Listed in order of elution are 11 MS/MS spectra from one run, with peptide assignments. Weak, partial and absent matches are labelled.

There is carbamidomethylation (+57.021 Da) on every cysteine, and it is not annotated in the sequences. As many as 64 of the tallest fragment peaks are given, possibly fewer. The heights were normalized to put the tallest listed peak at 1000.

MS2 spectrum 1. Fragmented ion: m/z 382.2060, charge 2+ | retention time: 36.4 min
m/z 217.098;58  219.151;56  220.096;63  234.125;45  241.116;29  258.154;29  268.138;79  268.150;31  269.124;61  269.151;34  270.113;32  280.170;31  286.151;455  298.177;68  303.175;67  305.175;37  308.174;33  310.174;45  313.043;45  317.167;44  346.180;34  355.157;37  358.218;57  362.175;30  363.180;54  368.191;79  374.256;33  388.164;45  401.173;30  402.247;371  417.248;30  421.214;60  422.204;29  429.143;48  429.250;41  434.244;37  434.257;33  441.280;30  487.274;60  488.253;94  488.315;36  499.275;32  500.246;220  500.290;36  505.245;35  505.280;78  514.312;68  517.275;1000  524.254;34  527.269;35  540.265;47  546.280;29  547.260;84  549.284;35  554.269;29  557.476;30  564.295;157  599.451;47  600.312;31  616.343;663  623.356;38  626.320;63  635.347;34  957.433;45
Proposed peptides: not identified

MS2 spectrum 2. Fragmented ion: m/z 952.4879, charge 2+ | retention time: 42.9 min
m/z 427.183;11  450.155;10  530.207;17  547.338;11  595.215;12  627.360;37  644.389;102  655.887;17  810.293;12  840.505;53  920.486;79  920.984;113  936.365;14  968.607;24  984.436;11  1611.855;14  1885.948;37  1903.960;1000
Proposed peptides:
1. TTM[Oxidation]DENEVKPVPPFKR	very likely
Elemental formula: C83H134N22O27S | Monoisotopic mass: 1902.9509 Da | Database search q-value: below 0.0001 | Protein match: Probable succinate dehydrogenase [ubiquinone] flavoprotein subunit, mitochondrial (sdh1, Q9UTJ7)
Explained peaks:
  547.338 y(4)+
  644.389 y(5)+
  840.505 y(7)+
  968.607 y(8)+
  655.887 y(11)++
  936.365 b(8)+
  627.360 y(5)-NH3+
  530.207 b(5)-CH4SO+
  920.486 p-CH4SO++
  1903.960 p+
  920.984 p-CH4SO++ iso1

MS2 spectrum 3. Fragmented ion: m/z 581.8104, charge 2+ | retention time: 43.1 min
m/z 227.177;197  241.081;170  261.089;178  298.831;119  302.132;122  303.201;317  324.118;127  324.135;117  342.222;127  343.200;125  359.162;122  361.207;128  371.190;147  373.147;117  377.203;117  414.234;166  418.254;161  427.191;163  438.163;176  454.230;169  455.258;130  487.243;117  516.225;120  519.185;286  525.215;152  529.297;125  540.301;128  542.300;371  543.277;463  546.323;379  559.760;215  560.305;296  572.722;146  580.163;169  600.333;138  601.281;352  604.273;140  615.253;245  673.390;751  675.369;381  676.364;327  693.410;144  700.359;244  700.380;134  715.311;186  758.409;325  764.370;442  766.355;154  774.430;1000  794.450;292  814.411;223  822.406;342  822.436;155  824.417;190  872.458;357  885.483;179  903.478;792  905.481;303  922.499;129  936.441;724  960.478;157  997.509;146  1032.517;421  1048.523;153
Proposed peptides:
1. LLNM[Oxidation]EQTIGK	likely
Explained peaks:
  546.323 y(5)+
  675.369 y(6)+
  822.406 y(7)+
  936.441 y(8)+
  227.177 b(2)+
  529.297 y(5)-NH3+
  758.409 y(7)-CH4SO+
  1032.517 y(9)-NH3+

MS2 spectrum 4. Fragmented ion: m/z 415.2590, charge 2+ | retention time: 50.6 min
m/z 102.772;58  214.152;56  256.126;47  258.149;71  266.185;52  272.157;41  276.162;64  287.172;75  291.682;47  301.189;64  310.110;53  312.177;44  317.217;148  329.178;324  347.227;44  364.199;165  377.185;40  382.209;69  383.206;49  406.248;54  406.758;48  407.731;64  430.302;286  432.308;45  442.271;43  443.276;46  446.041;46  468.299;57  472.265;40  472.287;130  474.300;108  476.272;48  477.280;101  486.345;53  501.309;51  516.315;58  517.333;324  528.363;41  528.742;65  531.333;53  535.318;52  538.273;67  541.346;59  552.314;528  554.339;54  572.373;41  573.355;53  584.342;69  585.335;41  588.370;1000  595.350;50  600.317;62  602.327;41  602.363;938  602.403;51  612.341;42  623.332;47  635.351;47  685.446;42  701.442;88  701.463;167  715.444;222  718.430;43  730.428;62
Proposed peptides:
1. QIASLGIK	very likely
Elemental formula: C37H68N10O11 | Monoisotopic mass: 828.5069 Da | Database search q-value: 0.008 | Protein match: Oxalate--CoA ligase (pcs60, O74976)
Explained peaks:
  317.217 y(3)+
  430.302 y(4)+
  517.333 y(5)+
  588.370 y(6)+
  382.209 b(4)-H2O+
  552.314 b(6)-H2O+
  214.152 a(2)+

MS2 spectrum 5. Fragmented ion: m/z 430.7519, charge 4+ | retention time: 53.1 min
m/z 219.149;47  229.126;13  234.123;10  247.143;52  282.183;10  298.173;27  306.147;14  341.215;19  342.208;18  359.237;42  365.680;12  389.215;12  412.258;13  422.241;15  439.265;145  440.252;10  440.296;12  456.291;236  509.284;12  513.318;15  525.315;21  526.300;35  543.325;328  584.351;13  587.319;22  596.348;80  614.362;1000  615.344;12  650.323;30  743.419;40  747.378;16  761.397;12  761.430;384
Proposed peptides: unassigned
Several fragments fit a peptide of similar m/z: VFASPLAR/2 at m/z 430.75, with b(2)+ 247.143, y(3)+ 359.237, y(4)+ 456.291, y(5)+ 543.325, y(6)+ 614.362, y(7)+ 761.430

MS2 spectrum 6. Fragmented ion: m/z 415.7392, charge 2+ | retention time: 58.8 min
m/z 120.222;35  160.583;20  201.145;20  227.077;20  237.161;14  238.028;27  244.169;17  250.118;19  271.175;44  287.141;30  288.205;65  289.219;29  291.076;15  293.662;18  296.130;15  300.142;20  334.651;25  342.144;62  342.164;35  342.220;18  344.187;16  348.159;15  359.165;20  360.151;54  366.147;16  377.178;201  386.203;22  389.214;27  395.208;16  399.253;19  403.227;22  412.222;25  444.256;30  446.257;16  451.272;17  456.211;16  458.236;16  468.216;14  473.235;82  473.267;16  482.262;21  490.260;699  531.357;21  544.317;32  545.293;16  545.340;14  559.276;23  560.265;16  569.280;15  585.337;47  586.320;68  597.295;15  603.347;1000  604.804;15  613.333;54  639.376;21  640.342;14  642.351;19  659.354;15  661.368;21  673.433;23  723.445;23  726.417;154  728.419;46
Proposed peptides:
1. NILSDRL	very likely
Elemental formula: C35H63N11O12 | Monoisotopic mass: 829.4658 Da | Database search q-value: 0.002 | Protein match: Large ribosomal subunit protein mL46 (mrpl17, O94398)
Explained peaks:
  288.205 y(2)+
  403.227 y(3)+
  490.260 y(4)+
  603.347 y(5)+
  271.175 y(2)-NH3+
  386.203 y(3)-NH3+
  473.235 y(4)-NH3+
  585.337 y(5)-H2O+
  586.320 y(5)-NH3+
  293.662 y(5)-NH3++
  359.165 internal SDR

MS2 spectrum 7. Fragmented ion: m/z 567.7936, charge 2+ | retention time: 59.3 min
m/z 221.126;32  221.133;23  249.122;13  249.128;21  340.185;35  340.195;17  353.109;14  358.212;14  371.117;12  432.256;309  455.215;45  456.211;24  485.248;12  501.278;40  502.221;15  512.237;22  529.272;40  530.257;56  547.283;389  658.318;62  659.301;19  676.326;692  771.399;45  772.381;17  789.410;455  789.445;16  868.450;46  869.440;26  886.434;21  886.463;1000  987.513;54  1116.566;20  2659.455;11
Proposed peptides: no peptide assigned

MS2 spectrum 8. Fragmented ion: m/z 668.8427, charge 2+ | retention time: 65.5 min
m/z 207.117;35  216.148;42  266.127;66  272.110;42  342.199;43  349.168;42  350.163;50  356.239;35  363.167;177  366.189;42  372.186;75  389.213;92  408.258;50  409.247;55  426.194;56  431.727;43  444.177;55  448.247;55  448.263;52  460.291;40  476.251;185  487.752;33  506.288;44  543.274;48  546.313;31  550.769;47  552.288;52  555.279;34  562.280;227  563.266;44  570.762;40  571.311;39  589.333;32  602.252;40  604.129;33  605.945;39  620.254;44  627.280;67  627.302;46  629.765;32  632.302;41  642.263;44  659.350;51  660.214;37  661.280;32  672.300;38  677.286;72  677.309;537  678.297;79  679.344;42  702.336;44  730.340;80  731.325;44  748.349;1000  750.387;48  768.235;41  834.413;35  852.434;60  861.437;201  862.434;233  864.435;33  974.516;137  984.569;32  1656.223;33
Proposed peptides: no peptide assigned

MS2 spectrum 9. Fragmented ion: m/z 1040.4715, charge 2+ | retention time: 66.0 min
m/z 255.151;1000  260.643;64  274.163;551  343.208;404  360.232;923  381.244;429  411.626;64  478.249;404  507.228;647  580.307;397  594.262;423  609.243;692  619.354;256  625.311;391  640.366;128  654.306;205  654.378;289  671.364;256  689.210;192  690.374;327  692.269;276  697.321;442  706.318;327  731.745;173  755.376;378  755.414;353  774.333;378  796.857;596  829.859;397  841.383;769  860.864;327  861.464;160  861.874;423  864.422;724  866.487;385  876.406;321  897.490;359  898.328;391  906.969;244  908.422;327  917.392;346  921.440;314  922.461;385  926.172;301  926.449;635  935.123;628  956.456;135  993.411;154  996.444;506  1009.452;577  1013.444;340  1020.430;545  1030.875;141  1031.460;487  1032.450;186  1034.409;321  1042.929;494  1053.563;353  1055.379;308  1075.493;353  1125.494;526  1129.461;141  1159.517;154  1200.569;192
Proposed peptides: unassigned

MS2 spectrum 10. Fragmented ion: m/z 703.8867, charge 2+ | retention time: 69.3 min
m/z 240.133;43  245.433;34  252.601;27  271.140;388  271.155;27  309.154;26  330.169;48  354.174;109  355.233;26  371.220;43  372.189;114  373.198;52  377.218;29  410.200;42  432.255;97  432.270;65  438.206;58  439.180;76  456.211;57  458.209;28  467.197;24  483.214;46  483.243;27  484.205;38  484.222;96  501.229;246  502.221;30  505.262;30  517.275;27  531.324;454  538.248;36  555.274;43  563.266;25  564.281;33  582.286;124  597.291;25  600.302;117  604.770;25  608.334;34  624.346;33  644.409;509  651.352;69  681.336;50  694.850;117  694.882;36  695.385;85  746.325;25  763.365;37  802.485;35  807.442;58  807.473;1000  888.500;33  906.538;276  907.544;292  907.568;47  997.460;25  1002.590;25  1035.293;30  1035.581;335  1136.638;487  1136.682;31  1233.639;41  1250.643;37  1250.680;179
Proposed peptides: no peptide assigned

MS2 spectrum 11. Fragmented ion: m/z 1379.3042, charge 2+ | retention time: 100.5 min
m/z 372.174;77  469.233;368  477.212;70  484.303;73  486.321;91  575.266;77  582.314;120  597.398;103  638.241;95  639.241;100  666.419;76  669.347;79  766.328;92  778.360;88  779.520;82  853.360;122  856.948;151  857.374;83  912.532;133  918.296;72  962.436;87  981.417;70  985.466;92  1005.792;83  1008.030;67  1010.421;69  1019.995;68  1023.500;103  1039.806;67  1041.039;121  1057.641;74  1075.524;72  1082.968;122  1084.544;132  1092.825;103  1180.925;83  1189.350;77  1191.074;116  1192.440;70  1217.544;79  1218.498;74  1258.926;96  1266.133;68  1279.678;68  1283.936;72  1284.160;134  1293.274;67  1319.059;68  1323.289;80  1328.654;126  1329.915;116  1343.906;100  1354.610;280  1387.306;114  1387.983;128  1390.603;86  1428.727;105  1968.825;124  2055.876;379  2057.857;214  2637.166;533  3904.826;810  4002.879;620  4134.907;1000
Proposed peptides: unidentified

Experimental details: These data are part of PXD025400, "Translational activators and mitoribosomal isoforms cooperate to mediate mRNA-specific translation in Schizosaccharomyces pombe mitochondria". The sample was obtained from Schizosaccharomyces pombe 927. Sample conditions: material: mitochondria; extract: anti-cMyc immunoprecipitate. Digestion enzyme: trypsin. The mass spectrometer used for acquisition was timsTOF Pro.